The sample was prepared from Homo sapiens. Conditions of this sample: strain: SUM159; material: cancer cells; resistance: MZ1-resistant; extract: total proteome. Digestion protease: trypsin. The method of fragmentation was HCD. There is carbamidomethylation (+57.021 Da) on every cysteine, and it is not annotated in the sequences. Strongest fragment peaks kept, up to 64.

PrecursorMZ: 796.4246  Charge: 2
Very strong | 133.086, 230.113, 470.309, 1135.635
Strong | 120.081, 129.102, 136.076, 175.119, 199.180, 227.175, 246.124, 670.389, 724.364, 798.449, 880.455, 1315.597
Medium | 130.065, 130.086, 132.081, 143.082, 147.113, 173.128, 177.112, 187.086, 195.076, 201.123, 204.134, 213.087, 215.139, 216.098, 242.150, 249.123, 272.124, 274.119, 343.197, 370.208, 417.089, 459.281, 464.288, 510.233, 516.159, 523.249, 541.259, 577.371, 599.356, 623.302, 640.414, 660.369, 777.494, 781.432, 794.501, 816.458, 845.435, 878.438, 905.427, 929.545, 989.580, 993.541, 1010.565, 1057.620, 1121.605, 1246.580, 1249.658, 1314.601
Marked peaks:
175.119,y1
510.233,y4
724.364,y6
880.455,y8
993.541,y9
1121.605,y10
1249.658,y11
230.113,b2
343.197,b3
660.369,y6-64
816.458,y8-64
929.545,y9-64
213.087,b2-17
370.208,internal QLQ
Assignment: TQLQQLGVTLSM[+15.9949]TR
Confidence: confident, 99%
Modified residues: oxidation on M12
Theoretical neutral mass: 1590.8399 Da
Mass error: -3.3 ppm
Share of listed intensity explained: 25%
Backbone bonds with an ion: 8 of 13
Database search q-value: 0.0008
Order not shown by the fragments: T1-Q2, G7-V8, T9-L10, S11-T13